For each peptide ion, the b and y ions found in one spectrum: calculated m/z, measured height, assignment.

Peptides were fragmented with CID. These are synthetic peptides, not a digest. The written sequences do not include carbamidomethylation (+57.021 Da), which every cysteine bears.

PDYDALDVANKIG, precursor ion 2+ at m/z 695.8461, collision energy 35
213.087; 40 b2
301.187; 20 y6++
317.218; 50 y3
358.701; 10 y7++
376.150; 50 b3
431.261; 60 y4
450.761; 20 y9++
491.177; 200 b4
502.298; 150 y5
508.275; 50 y10++
562.214; 130 b5
601.367; 440 y6
647.320; 80 y12++
658.330; 999 b12++
675.298; 729 b6
716.394; 210 y7
790.325; 300 b7
829.478; 160 y8
889.394; 280 b8
900.515; 140 y9
960.431; 170 b9
1015.542; 70 y10
1074.474; 180 b10
1178.605; 110 y11
1202.569; 450 b11
1293.632; 30 y12

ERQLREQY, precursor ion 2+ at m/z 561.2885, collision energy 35
182.081; 73 y1
286.151; 49 b2
342.201; 85 b5++
406.722; 171 b6++
414.210; 49 b3
418.717; 12 y6++
439.182; 49 y3
470.752; 426 b7++
496.767; 999 y7++
527.294; 73 b4
595.283; 61 y4
683.395; 24 b5
708.367; 61 y5
812.437; 24 b6
836.426; 122 y6
940.496; 37 b7

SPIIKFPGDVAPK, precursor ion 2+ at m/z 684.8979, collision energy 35
244.166; 200 y2
298.176; 270 b3
315.203; 70 y3
342.190; 20 y7++
411.260; 240 b4
414.271; 350 y4
415.724; 70 y8++
478.266; 20 b9++
479.771; 40 y9++
527.800; 30 b10++
529.298; 40 y5
536.313; 80 y10++
539.355; 120 b5
563.319; 40 b11++
586.320; 60 y6
592.856; 140 y11++
611.845; 60 b12++
641.382; 120 y12++
686.424; 20 b6
783.476; 40 b7
830.441; 999 y8
840.498; 30 b8
955.525; 290 b9
958.536; 699 y9
1054.593; 70 b10
1071.620; 360 y10
1125.630; 380 b11
1184.704; 60 y11
1222.683; 20 b12

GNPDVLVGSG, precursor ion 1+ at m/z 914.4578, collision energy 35
384.151; 10 b4
432.245; 60 y5
483.220; 90 b5
531.314; 10 y6
596.304; 260 b6
695.372; 999 b7
743.393; 250 y8
752.394; 460 b8
839.426; 859 b9

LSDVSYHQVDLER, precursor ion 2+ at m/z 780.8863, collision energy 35
304.162; 30 y2
316.150; 80 b3
415.219; 40 b4
417.246; 450 y3
448.733; 100 y7++
502.251; 30 b5
515.254; 20 b9++
530.265; 120 y8++
532.273; 280 y4
573.781; 240 y9++
623.315; 629 y10++
629.309; 30 b11++
631.341; 350 y5
665.314; 40 b6
680.828; 519 y11++
724.344; 300 y12++
759.400; 609 y6
802.373; 190 b7
896.458; 999 y7
930.432; 180 b8
1029.500; 170 b9
1059.522; 450 y8
1144.527; 380 b10
1146.554; 679 y9
1245.622; 40 y10
1257.611; 50 b11
1360.649; 30 y11
1386.654; 110 b12

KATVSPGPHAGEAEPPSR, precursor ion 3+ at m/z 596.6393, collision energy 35
200.139; 40 b2
301.187; 10 b3
359.204; 30 y3
400.255; 50 b4
438.240; 250 b9++
456.257; 839 y4
457.222; 190 y9++
473.759; 210 b10++
487.287; 50 b5
502.270; 90 b11++
525.752; 30 y10++
566.791; 260 b12++
574.278; 70 y11++
585.299; 500 y5
602.789; 60 y12++
641.362; 40 b7
651.315; 629 y13++
656.336; 210 y6
666.831; 500 b14++
694.831; 460 y14++
715.357; 20 b15++
738.414; 30 b8
744.365; 160 y15++
785.379; 130 y7
794.889; 699 y16++
807.400; 20 b17++
830.408; 999 y17++
842.400; 410 y8
875.473; 50 b9
913.437; 250 y9
1050.496; 20 y10
1204.571; 50 y12
1301.623; 20 y13

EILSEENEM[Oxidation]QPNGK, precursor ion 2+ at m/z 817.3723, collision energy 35
243.134; 30 b2
318.177; 20 y3
356.218; 60 b3
410.187; 20 y7++
415.230; 999 y4
443.250; 60 b4
467.208; 20 y8++
543.289; 170 y5
572.293; 110 b5
596.251; 10 y10++
639.767; 260 y11++
690.324; 350 y6
696.309; 559 y12++
701.335; 110 b6
933.409; 470 y8
944.421; 100 b8
1062.452; 350 y9
1091.456; 160 b9
1191.495; 260 y10
1219.515; 769 b10
1278.527; 440 y11
1316.568; 20 b11
1391.611; 60 y12
1430.610; 120 b12
1487.632; 40 b13

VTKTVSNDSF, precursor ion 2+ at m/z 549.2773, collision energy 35
166.086; 260 y1
201.123; 220 b2
253.118; 320 y2
329.218; 160 b3
368.145; 130 y3
423.222; 100 b8++
430.266; 160 b4
449.219; 130 y8++
466.738; 709 b9++
482.188; 170 y4
499.743; 90 y9++
529.334; 999 b5
569.220; 869 y5
616.366; 250 b6
668.289; 140 y6
730.409; 220 b7
769.336; 300 y7
845.436; 480 b8
897.431; 669 y8
932.468; 759 b9
998.479; 140 y9

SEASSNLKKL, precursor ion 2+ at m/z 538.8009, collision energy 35
217.082; 150 b2
260.197; 100 y2
288.119; 80 b3
351.729; 20 y6++
375.151; 30 b4
388.292; 70 y3
395.245; 20 y7++
409.206; 20 b8++
430.764; 290 y8++
473.254; 999 b9++
495.285; 30 y9++
501.376; 40 y4
615.419; 40 y5
689.310; 50 b7
702.451; 30 y6
789.483; 90 y7
817.405; 40 b8
860.520; 140 y8
945.500; 120 b9

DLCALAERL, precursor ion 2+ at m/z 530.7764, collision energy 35
229.118; 70 b2
288.203; 120 y2
389.149; 160 b3
417.246; 689 y3
460.186; 210 b4
465.229; 999 b8++
473.263; 130 y8++
488.283; 480 y4
573.270; 280 b5
601.367; 230 y5
644.307; 170 b6
672.404; 270 y6
773.350; 100 b7
832.435; 190 y7
929.451; 130 b8

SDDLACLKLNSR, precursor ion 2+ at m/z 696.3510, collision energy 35
203.066; 20 b2
262.151; 50 y2
318.093; 270 b3
376.194; 180 y3
431.177; 60 b4
445.747; 200 y7++
481.266; 190 y8++
489.278; 589 y4
502.214; 100 b5
537.808; 779 y9++
595.322; 999 y10++
617.373; 579 y5
652.835; 40 y11++
662.245; 80 b6
730.457; 410 y6
775.329; 90 b7
890.488; 699 y7
903.424; 20 b8
961.525; 490 y8
1016.508; 110 b9
1074.609; 30 y9
1130.551; 40 b10
1189.636; 20 y10
1217.583; 20 b11

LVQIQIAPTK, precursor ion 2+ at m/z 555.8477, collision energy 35
213.160; 170 b2
248.160; 30 y2
329.200; 20 y6++
341.218; 350 b3
345.213; 999 y3
385.742; 20 y7++
416.250; 969 y4
449.771; 719 y8++
454.302; 220 b4
499.306; 90 y9++
529.334; 420 y5
582.361; 180 b5
657.393; 470 y6
695.445; 689 b6
766.482; 939 b7
770.477; 539 y7
863.535; 30 b8
898.536; 729 y8
964.583; 80 b9
997.604; 20 y9

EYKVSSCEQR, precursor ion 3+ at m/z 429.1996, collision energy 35
175.119; 210 y1
216.614; 105 y3++
296.629; 999 y4++
303.178; 736 y2
304.158; 105 b5++
340.145; 579 y5++
347.674; 158 b6++
383.661; 473 y6++
421.208; 53 b3
432.220; 736 y3
433.195; 263 y7++
497.243; 210 y8++
592.251; 473 y4
679.283; 53 y5

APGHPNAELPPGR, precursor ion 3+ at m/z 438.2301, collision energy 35
213.627; 330 y4++
270.169; 60 y5++
287.640; 40 b6++
323.159; 20 b7++
329.193; 170 y3
334.690; 20 y6++
363.178; 60 b4
370.208; 20 y7++
387.680; 220 b8++
426.246; 999 y4
427.230; 190 y8++
444.222; 20 b9++
475.756; 90 y9++
492.749; 80 b10++
539.330; 120 y5
572.797; 100 y11++
574.273; 50 b6
621.323; 40 y12++
645.310; 20 b7
668.373; 20 y6
774.353; 100 b8
887.437; 140 b9